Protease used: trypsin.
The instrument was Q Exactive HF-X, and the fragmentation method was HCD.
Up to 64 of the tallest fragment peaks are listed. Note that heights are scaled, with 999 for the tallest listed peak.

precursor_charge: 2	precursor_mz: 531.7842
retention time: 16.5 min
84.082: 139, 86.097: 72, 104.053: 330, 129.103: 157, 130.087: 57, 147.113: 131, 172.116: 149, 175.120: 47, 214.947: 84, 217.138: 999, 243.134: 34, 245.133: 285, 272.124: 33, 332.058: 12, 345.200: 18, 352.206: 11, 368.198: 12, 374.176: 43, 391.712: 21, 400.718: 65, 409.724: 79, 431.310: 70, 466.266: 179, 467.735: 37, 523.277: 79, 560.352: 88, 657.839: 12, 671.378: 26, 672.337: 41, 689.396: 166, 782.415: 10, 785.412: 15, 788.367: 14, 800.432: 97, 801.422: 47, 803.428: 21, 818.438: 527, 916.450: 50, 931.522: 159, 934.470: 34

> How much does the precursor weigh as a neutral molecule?
Subtract 1.00728 from the m/z and multiply the result by 2: 1061.554 Da.

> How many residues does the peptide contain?
It has 8 residues.

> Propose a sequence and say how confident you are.
  MLEEERKK (0.99)

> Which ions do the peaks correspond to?
- 84.082: imm. K-NH3
- 86.097: imm. L/I
- 104.053: imm. M
- 129.103: y_1-H2O+
- 130.087: y_1-NH3+
- 147.113: y_1+
- 217.138: a_2+
- 243.134: internal LE
- 245.133: b_2+
- 345.200: y_5++
- 374.176: b_3+
- 400.718: y_6-H2O++
- 409.724: y_6++
- 431.310: y_3+
- 466.266: y_7++
- 523.277: precursor-NH3++
- 560.352: y_4+
- 671.378: y_5-H2O+
- 689.396: y_5+
- 788.367: b_6+
- 800.432: y_6-H2O+
- 818.438: y_6+
- 916.450: b_7+
- 931.522: y_7+

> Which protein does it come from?
Probable ATP-dependent RNA helicase DDX23 (Ddx23, D3Z0M9), residues 186 to 193.

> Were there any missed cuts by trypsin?
2, located after R6 and K7.

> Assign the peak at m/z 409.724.
m/z 409.724 represents y_6++, namely the last 6 residues (EEERKK), charge 2+.

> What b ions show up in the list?
b2, b3, b6 and b7.